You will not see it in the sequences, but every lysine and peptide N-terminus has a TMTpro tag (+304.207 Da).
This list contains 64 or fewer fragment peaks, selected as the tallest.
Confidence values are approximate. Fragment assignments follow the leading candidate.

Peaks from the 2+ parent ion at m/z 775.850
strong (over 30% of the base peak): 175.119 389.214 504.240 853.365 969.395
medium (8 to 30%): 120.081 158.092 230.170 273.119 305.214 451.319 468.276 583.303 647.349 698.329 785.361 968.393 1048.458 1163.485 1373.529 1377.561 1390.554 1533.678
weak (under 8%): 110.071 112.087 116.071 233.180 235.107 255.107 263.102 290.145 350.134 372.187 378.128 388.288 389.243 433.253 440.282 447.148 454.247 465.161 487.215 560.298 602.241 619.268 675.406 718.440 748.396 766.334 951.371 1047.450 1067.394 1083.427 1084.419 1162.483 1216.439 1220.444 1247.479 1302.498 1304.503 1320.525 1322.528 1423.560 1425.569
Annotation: 112.09 [immonium R-NH3] | 120.08 [immonium F] | 158.09 [y1-NH3] | 175.12 [y1] | 235.11 [internal SF] | 263.10 [internal FD] | 273.12 [y2-NH3] | 290.15 [y2] | 305.21 [tag ion] | 350.13 [internal DSF] | 372.19 [y3-NH3] | 378.13 [internal FDD] | 389.21 [y3] | 440.28 [a1] | 465.16 [internal DDSF] | 468.28 [b1] | 487.22 [y4-NH3] | 504.24 [y4] | 583.30 [b2] | 602.24 [y5-NH3] | 619.27 [y5] | 698.33 [b3] | 766.33 [y6] | 785.36 [b4] | 853.37 [y7] | 951.37 [y8-NH3] | 968.39 [y8] | 1047.45 [b6] | 1083.43 [y9] | 1162.48 [b7]
Rank 1: YDDSFDDVDR (99%)
Elemental formula: C60[13C]7H96N14[15N]2O26 | From protein: Mitogen-activated protein kinase 12 (Mapk12, O08911) | Residues: 326-335 | Species: Mus musculus | Neutral mass: 1549.685 Da

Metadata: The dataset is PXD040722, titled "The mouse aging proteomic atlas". Origin (species): Mus musculus. Conditions of this sample: strain: C57BL/6J; genotype: wild type; mixed in run: ages 6, 15, 24 and 30 months. Proteins were digested with trypsin. Acquired on Orbitrap Fusion Lumos.